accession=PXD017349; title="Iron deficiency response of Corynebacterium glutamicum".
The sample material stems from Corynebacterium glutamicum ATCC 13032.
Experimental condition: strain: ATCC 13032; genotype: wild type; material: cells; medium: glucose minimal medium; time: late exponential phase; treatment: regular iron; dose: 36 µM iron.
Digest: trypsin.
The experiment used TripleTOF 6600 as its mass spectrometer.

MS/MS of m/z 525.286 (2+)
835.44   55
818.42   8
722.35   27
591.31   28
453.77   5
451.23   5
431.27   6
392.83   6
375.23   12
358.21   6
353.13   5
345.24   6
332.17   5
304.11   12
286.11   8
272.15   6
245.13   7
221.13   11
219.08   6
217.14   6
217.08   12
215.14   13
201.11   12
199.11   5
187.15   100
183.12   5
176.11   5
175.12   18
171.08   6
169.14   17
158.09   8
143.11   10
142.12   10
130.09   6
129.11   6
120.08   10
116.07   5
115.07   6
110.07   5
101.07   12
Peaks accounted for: [(175.12, "y1"), (375.23, "y3"), (591.31, "y5"), (722.35, "y6"), (835.44, "y7"), (215.14, "b2"), (158.09, "y1-NH3"), (358.21, "y3-NH3"), (818.42, "y7-NH3"), (187.15, "a2"), (217.08, "internal SE"), (332.17, "internal LMS")]
Interpretation: TILMSESLR
Match confidence: 0.99
Modified residues: none; Theoretical neutral mass: 1048.5587 Da; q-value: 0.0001; Protein: Succinate dehydrogenase/fumarate reductase, flavoprotein subunits (Cgl0371, Q8NTD6); Taxon: Corynebacterium glutamicum; Observed mass: 1048.557 Da; Order not fixed by the main ion series: T1-I2, S5-E6, S7-L8